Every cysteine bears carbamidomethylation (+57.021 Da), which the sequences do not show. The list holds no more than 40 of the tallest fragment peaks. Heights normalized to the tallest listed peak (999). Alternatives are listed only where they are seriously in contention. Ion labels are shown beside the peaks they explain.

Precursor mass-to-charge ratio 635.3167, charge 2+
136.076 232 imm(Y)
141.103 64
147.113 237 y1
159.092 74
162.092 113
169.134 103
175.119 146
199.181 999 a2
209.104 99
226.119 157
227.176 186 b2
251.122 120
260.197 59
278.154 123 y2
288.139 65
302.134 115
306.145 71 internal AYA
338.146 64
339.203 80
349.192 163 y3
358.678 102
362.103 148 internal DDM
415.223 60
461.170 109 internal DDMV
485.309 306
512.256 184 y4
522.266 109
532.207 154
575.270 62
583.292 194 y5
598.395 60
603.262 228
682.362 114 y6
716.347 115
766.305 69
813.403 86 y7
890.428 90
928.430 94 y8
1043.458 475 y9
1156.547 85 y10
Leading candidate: LIDDMVAYAMK
Certainty: 0.99
Chemical formula: C56H92N12O17S2 | Matched intensity: 57% | Backbone bonds with an ion: 10 of 10

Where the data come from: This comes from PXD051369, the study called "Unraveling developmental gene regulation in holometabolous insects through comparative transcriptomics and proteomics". Source organism: Bombyx mori. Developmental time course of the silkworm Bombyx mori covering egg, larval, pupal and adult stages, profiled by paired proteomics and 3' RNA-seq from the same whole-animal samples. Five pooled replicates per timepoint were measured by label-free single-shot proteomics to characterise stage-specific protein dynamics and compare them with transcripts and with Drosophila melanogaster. Recorded for this sample: material: whole animal; time: pupa, day 3 post-pupation; stage: pupa. Digestion protease: trypsin. The instrument in this experiment was Orbitrap Exploris 480; ions were fragmented by HCD.